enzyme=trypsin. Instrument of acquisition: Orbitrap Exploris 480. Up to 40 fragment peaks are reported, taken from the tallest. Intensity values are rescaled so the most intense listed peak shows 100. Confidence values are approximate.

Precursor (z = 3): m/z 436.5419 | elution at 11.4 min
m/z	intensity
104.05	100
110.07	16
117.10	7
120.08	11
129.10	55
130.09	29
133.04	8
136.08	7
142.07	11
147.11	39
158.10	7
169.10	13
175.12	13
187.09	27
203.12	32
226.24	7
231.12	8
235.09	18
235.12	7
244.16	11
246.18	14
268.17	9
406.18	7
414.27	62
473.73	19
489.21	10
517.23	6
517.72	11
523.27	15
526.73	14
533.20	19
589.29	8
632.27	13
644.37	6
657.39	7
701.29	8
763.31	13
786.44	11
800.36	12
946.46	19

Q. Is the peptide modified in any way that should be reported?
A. Yes. Modification list: carbamidomethylation on C4.

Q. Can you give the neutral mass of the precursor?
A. 1306.604 Da, obtained as 3 × (m/z − 1.00728).

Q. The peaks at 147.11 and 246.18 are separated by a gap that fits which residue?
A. The match is valine (V): gap 99.07, residue mass 99.07.

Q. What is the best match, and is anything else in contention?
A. MMVC[Carbamidomethyl]EKDPAVK (confidence 99%)

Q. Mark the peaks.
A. imm. M (104.05); y1-H2O (129.10); y1-NH3 (130.09); imm. C(cam) (133.04); y1 (147.11); int(PA) (169.10); int(MV-CO) (203.12); int(MV) (231.12); a2 (235.09); y2 (246.18); int(PAV) (268.17); y4 (414.27); y8++ (473.73); y9++ (523.27); int(C[Carbamidomethyl]EKD) (533.20); y6 (657.39); y7 (786.44); y8 (946.46)

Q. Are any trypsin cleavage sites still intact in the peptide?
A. Yes; the enzyme missed 1, after K6.

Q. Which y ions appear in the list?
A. y1, y2, y4, y6, y7, y8 and y9.